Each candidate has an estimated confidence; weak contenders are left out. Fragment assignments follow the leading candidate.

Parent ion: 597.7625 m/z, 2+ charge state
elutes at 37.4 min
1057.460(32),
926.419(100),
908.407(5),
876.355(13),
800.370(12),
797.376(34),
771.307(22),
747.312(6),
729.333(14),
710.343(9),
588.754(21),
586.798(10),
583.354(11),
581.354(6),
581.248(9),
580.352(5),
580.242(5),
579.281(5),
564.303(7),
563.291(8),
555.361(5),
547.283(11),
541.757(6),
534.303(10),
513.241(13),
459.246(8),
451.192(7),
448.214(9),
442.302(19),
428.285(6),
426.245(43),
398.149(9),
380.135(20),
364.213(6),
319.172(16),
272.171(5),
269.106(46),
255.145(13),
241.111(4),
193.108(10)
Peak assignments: a2 at 241.111, b2 at 269.106, y3 at 319.172, b3-18 at 380.135, b3 at 398.149, y4 at 448.214, y5 at 547.283, prec-18^2 at 588.754, y6 at 710.343, b6 at 747.312, y7 at 797.376, b7 at 876.355, y8-18 at 908.407, y8 at 926.419, y9 at 1057.460
Likeliest peptide: HMESYVESGR
Certainty: secure, 99%
Other contenders: none
Modifications: none
Formula: C49H75N15O18S
Calculated monoisotopic mass: 1193.5135 Da
Error: -2.6 ppm
Intensity explained: 56%
Bonds covered: 7 of 9
Observed mass: 1193.510 Da
Stretches of unproven order: S8-R10

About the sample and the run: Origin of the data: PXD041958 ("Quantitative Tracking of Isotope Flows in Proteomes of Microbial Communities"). Chemoautotrophic acid mine drainage biofilms grown in laboratory bioreactors with (15NH4)2SO4 as nitrogen source; whole-cell protein extract digested and analysed by LC-MS/MS on an LTQ Orbitrap Velos with Orbitrap MS2. Sample details: organism: acid mine drainage microbial community; material: biofilm; time: time point 0; setting: laboratory bioreactor, 40 °C, aerobic. The peptides result from digestion with trypsin. The peptide ions were fragmented by CID; the mass spectrometer was LTQ Orbitrap Velos.